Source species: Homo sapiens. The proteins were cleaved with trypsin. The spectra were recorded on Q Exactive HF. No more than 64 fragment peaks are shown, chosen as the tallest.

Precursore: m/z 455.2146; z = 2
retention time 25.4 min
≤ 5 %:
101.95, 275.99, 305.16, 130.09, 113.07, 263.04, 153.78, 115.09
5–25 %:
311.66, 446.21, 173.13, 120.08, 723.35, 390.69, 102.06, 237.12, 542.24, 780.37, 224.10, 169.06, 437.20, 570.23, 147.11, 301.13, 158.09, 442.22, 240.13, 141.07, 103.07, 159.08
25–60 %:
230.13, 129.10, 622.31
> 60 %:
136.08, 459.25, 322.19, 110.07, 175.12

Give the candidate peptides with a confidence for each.
#1 EGTYHFR - very strong

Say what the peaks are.
102.06 [a1+]; 110.07 [imm(H)]; 120.08 [imm(F)]; 136.08 [imm(Y)]; 158.09 [y1-NH3+]; 159.08 [a2+]; 169.06 [b2-H2O+]; 175.12 [y1+]; 301.13 [internal-YH]; 305.16 [y2-NH3+]; 311.66 [y4++]; 322.19 [y2+]; 390.69 [y6++]; 442.22 [y3-NH3+]; 446.21 [precursor-H2O++]; 459.25 [y3+]; 570.23 [b5-H2O+]; 622.31 [y4+]; 723.35 [y5+]; 780.37 [y6+]